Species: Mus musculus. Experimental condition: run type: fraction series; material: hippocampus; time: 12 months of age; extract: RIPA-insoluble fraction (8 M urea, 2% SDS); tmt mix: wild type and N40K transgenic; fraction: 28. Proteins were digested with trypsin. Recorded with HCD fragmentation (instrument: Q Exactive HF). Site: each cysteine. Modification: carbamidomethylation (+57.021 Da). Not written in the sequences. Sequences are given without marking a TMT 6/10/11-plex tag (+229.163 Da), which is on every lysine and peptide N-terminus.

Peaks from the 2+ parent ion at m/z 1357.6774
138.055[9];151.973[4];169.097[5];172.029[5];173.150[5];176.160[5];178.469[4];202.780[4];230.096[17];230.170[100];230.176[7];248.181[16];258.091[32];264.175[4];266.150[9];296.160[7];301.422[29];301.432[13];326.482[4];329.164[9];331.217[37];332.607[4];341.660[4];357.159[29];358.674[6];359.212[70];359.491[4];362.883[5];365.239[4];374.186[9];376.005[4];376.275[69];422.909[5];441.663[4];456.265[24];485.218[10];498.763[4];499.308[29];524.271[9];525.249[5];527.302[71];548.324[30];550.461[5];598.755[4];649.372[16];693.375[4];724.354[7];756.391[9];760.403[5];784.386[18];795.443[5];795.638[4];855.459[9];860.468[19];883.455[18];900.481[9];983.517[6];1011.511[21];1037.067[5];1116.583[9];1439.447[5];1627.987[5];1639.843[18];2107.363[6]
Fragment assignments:
mz,ion
376.275,y1
548.324,y3
649.372,y4
359.212,b1
456.265,b2
527.302,b3
784.386,b5
883.455,b6
1011.511,b7
760.403,y5-NH3
860.468,y6-CH4SO
1116.583,y9-CH4SO
1639.843,y14-CH4SO
331.217,a1
499.308,a3
756.391,a5
855.459,a6
983.517,a7
169.097,internal PA
230.096,internal PC-CO
258.091,internal PC
266.150,internal PAP
296.160,internal PPT
357.159,internal PCV
485.218,internal PCVQ
524.271,internal PPTVE
525.249,internal PAPCV
230.170,intact tag
Rank 1: EPAPCVQPPTVEANAM(ox)QTGDK
Assignment confidence: 90%
Competing matches: n/a
Chemical formula: C109[13C]8H190N28[15N]2O39S2
Theoretical neutral mass: 2713.3457 Da
Precursor mass error: -2.0 ppm
Explained intensity: 75%
Bonds covered: 9 of 20
Protein: Breast carcinoma-amplified sequence 1 homolog (Bcas1, Q80YN3)
Position in protein: 570-590